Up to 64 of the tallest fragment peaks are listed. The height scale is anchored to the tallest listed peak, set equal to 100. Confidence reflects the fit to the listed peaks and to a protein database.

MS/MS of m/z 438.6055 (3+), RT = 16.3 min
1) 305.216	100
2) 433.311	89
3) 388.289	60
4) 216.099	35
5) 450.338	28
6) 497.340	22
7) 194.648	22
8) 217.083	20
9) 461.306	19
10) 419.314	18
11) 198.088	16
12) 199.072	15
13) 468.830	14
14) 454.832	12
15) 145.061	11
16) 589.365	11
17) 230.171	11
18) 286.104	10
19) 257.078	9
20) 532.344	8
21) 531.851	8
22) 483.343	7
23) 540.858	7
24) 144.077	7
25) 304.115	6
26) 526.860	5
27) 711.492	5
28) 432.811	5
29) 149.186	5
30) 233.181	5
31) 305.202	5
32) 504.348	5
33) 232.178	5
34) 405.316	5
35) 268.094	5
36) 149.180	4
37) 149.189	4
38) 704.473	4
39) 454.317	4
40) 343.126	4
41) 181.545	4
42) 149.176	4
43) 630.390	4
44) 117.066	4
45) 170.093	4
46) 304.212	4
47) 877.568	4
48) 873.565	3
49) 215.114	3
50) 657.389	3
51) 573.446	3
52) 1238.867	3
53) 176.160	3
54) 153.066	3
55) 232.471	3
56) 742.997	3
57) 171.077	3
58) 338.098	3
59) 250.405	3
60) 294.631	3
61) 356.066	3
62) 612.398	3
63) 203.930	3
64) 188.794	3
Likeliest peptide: (+304.21)-KK(+304.21)AGSQS (very low) or K(+304.21)K(+304.21)AGSQS (very low)
Observed mass: 1312.795 Da
Peak labels, assuming the first:
1) 305.216	100 = intact tag
2) 433.311	89 = b1
3) 388.289	60 = ?
4) 216.099	35 = y2-H2O
5) 450.338	28 = ?
6) 497.340	22 = b4++
7) 194.648	22 = ?
8) 217.083	20 = y2-NH3
9) 461.306	19 = ?
10) 419.314	18 = ?
11) 198.088	16 = ?
12) 199.072	15 = ?
13) 468.830	14 = b3++
14) 454.832	12 = ?
15) 145.061	11 = ?
16) 589.365	11 = ?
17) 230.171	11 = ?
18) 286.104	10 = ?
19) 257.078	9 = ?
20) 532.344	8 = b5-NH3++
21) 531.851	8 = b5-H2O++
22) 483.343	7 = ?
23) 540.858	7 = b5++
24) 144.077	7 = ?
25) 304.115	6 = y3-NH3
26) 526.860	5 = ?
27) 711.492	5 = ?
28) 432.811	5 = ?
29) 149.186	5 = ?
30) 233.181	5 = ?
31) 305.202	5 = ?
32) 504.348	5 = ?
33) 232.178	5 = ?
34) 405.316	5 = a1
35) 268.094	5 = ?
36) 149.180	4 = ?
37) 149.189	4 = ?
38) 704.473	4 = ?
39) 454.317	4 = ?
40) 343.126	4 = ?
41) 181.545	4 = ?
42) 149.176	4 = ?
43) 630.390	4 = ?
44) 117.066	4 = ?
45) 170.093	4 = ?
46) 304.212	4 = ?
47) 877.568	4 = ?
48) 873.565	3 = ?
49) 215.114	3 = ?
50) 657.389	3 = ?
51) 573.446	3 = ?
52) 1238.867	3 = ?
53) 176.160	3 = ?
54) 153.066	3 = ?
55) 232.471	3 = ?
56) 742.997	3 = ?
57) 171.077	3 = ?
58) 338.098	3 = ?
59) 250.405	3 = ?
60) 294.631	3 = ?
61) 356.066	3 = ?
62) 612.398	3 = ?
63) 203.930	3 = ?
64) 188.794	3 = ?

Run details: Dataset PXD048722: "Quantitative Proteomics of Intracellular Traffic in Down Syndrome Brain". Organism of origin: Mus musculus. Cleavage enzyme: trypsin. The experiment used Orbitrap Fusion as its mass spectrometer.